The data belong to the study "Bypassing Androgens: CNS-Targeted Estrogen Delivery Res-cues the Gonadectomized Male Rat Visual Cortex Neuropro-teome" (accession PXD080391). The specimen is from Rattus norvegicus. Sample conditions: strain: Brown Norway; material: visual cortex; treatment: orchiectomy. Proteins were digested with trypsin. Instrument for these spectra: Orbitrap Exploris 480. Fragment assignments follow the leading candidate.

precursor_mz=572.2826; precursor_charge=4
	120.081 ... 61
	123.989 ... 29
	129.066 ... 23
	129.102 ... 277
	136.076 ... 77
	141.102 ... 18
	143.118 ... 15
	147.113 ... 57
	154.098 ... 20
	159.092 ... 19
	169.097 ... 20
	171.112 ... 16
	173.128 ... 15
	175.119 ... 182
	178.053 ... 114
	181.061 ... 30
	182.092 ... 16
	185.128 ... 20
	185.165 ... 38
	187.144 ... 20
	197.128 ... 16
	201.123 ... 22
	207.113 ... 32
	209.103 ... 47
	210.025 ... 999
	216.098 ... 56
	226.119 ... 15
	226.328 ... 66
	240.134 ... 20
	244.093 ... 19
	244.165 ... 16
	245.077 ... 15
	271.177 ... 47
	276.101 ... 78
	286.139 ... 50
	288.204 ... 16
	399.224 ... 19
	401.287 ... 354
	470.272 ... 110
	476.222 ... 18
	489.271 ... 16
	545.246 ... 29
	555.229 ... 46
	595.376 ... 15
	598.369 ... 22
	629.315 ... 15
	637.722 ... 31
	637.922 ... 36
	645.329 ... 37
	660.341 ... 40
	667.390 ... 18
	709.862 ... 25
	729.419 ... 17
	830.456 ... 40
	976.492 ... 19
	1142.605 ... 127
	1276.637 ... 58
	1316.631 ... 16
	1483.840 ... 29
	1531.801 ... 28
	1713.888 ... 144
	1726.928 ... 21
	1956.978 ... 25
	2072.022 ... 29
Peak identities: [(175.119, "y1 +R"), (470.272, "y4 +PTP"), (598.369, "y5 +K"), (830.456, "y7 +TM"), (1483.840, "y13"), (1726.928, "y15 +QD"), (1956.978, "y17 +DD"), (216.098, "b2 +SQ")]
Best hit: SQNDDQDVGREVITMKPTPR, probability 0.90
Chemical formula: C93H156N30O35S
Calculated mass: 2285.1070 Da
Error: -2.5 ppm
Matched intensity: 12%
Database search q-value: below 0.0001
Precursor neutral mass: 2285.101 Da